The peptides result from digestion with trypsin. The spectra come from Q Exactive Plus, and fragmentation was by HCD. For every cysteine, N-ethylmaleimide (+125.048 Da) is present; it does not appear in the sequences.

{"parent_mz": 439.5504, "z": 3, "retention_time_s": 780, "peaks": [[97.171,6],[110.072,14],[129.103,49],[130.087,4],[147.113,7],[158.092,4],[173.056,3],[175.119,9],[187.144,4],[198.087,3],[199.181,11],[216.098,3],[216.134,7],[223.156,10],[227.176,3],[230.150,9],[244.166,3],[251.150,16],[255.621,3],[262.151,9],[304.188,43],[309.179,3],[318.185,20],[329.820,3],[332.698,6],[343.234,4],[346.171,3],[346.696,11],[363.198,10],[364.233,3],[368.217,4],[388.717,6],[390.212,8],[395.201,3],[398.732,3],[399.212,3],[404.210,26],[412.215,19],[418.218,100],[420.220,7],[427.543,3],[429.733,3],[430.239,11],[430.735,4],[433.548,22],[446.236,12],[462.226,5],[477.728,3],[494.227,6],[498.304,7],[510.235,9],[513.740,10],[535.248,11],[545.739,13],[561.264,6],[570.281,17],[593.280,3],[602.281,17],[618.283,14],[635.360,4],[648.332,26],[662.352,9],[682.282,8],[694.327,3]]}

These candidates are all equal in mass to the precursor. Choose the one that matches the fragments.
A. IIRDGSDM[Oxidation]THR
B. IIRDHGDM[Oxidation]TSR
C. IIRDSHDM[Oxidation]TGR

IIRDHGDM[Oxidation]TSR, option B.

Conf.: 0.99
Peak assignments: {"110.072": "imm(H)", "158.092": "y1-NH3", "175.119": "y1", "199.181": "a2", "227.176": "b2", "255.621": "y4^2+", "262.151": "y2", "309.179": "b5-H2O^2+", "318.185": "b5^2+", "346.171": "y3-NH3", "346.696": "b6^2+", "363.198": "y3", "395.201": "b7-H2O^2+", "404.210": "b7^2+", "418.218": "precursor-CH4SO^3+", "433.548": "precursor-H2O^3+", "446.236": "y4-CH4SO", "477.728": "b8^2+", "498.304": "b4", "510.235": "y4", "513.740": "y9-CH4SO^2+", "545.739": "y9^2+", "561.264": "y5-CH4SO", "570.281": "y10-CH4SO^2+", "593.280": "y10-H2O^2+", "602.281": "y10^2+", "618.283": "y6-CH4SO", "635.360": "b5", "682.282": "y6"}